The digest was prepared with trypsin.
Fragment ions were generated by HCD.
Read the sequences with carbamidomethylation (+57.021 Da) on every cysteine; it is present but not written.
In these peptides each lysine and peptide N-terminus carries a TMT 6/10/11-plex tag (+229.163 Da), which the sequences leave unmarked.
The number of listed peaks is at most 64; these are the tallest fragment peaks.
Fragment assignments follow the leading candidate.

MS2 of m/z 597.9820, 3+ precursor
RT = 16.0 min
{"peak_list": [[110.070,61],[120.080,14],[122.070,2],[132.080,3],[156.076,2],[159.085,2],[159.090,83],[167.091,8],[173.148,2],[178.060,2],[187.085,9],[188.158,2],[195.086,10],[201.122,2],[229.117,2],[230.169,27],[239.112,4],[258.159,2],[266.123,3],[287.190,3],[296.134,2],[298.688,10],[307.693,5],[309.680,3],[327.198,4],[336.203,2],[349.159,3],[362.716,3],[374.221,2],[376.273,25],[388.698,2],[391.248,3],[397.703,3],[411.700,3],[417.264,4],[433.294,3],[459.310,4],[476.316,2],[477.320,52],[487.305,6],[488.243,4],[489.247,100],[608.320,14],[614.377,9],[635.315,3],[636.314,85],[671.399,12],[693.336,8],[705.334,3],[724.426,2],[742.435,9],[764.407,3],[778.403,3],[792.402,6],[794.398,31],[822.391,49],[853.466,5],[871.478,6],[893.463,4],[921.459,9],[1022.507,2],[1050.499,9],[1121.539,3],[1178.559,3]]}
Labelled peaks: imm H = 110.070 | imm F = 120.080 | imm W = 159.090 | internal GH-CO = 167.091 | internal GH = 195.086 | internal VE-CO = 201.122 | internal VE = 229.117 | tag ion = 230.169 | internal HT = 239.112 | internal AGH = 266.123 | b(1) = 287.190 | internal GHT = 296.134 | y(3)-H2O²⁺ = 298.688 | y(3)²⁺ = 307.693 | y(4)-H2O²⁺ = 327.198 | y(4)²⁺ = 336.203 | y(5)-H2O²⁺ = 362.716 | b(2) = 374.221 | y(1) = 376.273 | y(2)-H2O = 459.310 | y(2) = 477.320 | b(3) = 489.247 | a(4) = 608.320 | y(3) = 614.377 | b(4) = 636.314 | y(4) = 671.399 | y(5)-H2O = 724.426 | y(5) = 742.435 | a(5) = 794.398 | b(5) = 822.391 | y(6)-H2O = 853.466 | y(6) = 871.478 | a(6) = 893.463 | b(6) = 921.459 | a(7) = 1022.507 | b(7) = 1050.499 | b(8) = 1121.539 | b(9) = 1178.559
Peptide call: GSDFWVEAGHTK (almost certain)
Modified residues: only the fixed ones
Share of listed intensity explained: 89%
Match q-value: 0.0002
Precursor neutral mass: 1790.924 Da